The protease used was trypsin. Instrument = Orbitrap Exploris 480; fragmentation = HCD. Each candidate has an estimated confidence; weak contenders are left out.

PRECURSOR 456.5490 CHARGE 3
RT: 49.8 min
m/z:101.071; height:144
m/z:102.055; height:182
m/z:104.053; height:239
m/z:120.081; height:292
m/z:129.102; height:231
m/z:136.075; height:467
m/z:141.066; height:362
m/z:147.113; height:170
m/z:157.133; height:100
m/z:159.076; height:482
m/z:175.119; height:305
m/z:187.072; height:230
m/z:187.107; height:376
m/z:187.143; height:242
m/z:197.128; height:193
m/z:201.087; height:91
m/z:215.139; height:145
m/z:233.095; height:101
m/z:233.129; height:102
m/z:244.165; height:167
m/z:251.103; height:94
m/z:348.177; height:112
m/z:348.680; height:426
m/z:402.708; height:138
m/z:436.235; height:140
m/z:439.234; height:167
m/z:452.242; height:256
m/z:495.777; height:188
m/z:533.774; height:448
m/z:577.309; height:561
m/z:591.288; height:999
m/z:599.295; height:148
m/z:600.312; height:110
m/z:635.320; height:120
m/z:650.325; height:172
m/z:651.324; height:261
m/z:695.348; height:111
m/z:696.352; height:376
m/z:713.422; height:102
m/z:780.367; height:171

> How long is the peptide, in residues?
It has 11 residues.

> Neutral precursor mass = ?
Result 1366.625 Da; calc: (m/z − 1.00728) × 3.

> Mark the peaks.
y1 +R (175.119) | y6²⁺ (402.708) | y7²⁺ +V (452.242) | y8²⁺ +Y (533.774) | y9²⁺ +D (591.288) | b2 +GE (187.072) | a2 (159.076) | immonium E (102.055) | immonium F (120.081) | immonium Y (136.075)

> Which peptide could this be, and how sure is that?
GEDYVNFRPDR 99%

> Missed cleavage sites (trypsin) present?
No site was missed.

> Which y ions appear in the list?
y1, y6, y7, y8 and y9.

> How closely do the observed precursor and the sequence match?
Calculation gives m/z 456.5495, hence an error of -1.0 ppm.